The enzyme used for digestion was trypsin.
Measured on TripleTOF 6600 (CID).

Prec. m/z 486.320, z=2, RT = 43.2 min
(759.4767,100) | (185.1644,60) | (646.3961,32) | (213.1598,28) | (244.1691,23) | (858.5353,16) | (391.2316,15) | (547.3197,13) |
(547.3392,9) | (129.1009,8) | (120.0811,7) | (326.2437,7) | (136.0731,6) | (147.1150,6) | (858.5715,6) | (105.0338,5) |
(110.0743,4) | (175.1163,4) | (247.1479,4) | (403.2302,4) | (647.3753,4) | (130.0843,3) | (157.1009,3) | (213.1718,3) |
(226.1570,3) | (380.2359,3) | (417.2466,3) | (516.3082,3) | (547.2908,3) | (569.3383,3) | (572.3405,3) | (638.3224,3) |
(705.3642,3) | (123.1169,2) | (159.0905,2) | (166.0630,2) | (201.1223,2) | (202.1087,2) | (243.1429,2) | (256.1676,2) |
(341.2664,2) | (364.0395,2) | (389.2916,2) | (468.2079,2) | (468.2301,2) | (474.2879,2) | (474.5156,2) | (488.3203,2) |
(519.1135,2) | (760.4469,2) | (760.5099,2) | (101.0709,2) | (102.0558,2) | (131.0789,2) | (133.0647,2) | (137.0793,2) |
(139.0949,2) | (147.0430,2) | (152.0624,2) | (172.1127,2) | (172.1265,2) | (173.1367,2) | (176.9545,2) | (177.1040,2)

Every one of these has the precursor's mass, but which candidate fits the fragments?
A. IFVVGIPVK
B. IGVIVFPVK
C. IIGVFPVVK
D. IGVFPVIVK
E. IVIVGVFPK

(E)

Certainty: firm, 99%
Labelled peaks:
m/z 120.0811: Imm-F
m/z 129.1009: y1-H2O
m/z 130.0843: y1-NH3
m/z 147.1150: y1
m/z 185.1644: a2
m/z 213.1598: b2
m/z 226.1570: y2-H2O
m/z 244.1691: y2
m/z 256.1676: internal-VGV
m/z 326.2437: b3
m/z 380.2359: y7^2
m/z 391.2316: y3
m/z 547.3197: y5
m/z 646.3961: y6
m/z 759.4767: y7
m/z 858.5353: y8